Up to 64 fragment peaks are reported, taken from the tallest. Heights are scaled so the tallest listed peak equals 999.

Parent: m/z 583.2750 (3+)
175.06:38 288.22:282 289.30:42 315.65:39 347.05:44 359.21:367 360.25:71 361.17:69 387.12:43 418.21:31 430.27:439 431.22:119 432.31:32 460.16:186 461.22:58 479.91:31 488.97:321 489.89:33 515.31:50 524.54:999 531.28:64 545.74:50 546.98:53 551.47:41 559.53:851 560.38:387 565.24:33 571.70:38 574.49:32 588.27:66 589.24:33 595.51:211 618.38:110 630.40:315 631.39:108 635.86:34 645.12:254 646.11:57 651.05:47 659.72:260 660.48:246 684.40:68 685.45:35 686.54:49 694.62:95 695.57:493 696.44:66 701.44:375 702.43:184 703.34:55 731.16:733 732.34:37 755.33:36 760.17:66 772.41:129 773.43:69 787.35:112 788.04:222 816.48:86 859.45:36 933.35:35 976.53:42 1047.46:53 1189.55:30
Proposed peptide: DNMVQIAC[+57.0215]DAAEAAIR (almost certain, 99%)
Calculated mass: 1746.8029 Da
Matched intensity: 76%
Backbone bonds with an ion: 12 of 15
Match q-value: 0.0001
Protein: Propanediol dehydratase (pduC, A0AAC9QSZ4)
Location: 149-164
Species: Eubacterium limosum
Order taken from the database: D1-M3, I6-A7
Assigned peaks: 524.54 -> y10++ or b9++, 559.53 -> y5+ or b10++, 731.16 -> b14++, 695.57 -> b13++, 430.27 -> y4+, 701.44 -> y7+, 359.21 -> y3+, 488.97 -> y9++, 630.40 -> y6+, 288.22 -> y2+, 659.72 -> b12++, 645.12 -> y12++, 595.51 -> b11++, 460.16 -> b4+, 702.43 -> y7+ M+1, 772.41 -> b7+, 431.22 -> y4+ M+1, 787.35 -> b15++, 631.39 -> y6+ M+1, 694.62 -> y13++, 816.48 -> y8+, 360.25 -> y3+ M+1, 773.43 -> b7+ M+1, 588.27 -> b5+, 461.22 -> b4+ M+1, 976.53 -> y9+, 175.06 -> y1+, 755.33 -> b7-NH3+, 635.86 -> y12-H2O++, 589.24 -> b5+ M+1, 1189.55 -> b11+

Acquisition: The biological source of the sample is Eubacterium limosum. The sample: strain: ATCC 8486; genome: CP019962.1; material: cells; treatment: gamma-butyrobetaine as growth substrate; dose: 50 mM; medium: defined anaerobic low salt medium. Proteins were cut into peptides with trypsin. Mass spectrometer: Orbitrap Fusion. MS2 resolution: low (0.5 m/z tolerance).